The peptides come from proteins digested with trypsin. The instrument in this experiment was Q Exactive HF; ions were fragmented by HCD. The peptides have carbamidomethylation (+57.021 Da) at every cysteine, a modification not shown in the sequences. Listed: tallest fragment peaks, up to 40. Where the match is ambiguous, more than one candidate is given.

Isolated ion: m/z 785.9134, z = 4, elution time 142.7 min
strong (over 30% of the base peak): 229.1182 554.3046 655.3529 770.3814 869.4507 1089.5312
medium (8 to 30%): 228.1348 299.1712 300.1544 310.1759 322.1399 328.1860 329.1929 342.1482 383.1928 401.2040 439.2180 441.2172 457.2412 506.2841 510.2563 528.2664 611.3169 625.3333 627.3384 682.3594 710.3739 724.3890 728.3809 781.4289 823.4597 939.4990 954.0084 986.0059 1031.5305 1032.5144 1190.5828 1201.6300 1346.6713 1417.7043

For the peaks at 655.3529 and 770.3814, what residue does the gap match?
Between the peaks lies a gap of 115.0285, matching aspartate (D), for which the residue mass is 115.0269.

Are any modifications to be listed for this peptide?
Yes, namely oxidation on M14.

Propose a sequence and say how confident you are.
#1 EVVEAVTIVETPPM(ox)VIAGVTGYVDTPQGPR [confident]

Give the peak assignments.
mz,ion
228.1348,internal AGV
229.1182,b2
300.1544,internal VEA
310.1759,b3-H2O
322.1399,internal TGY
328.1860,b3
329.1929,y3
342.1482,internal PPM(ox)
401.2040,internal EAVT
439.2180,b4-H2O
441.2172,internal PPM(ox)V
510.2563,b5-H2O
528.2664,b5
554.3046,y5
627.3384,b6
655.3529,y6
710.3739,b7-H2O
728.3809,b7
770.3814,y7
823.4597,b8-H2O
869.4507,y8
954.0084,y19-CH4SO²⁺
986.0059,y19²⁺
1032.5144,y9
1089.5312,y10
1190.5828,y11
1346.6713,y13
1417.7043,y14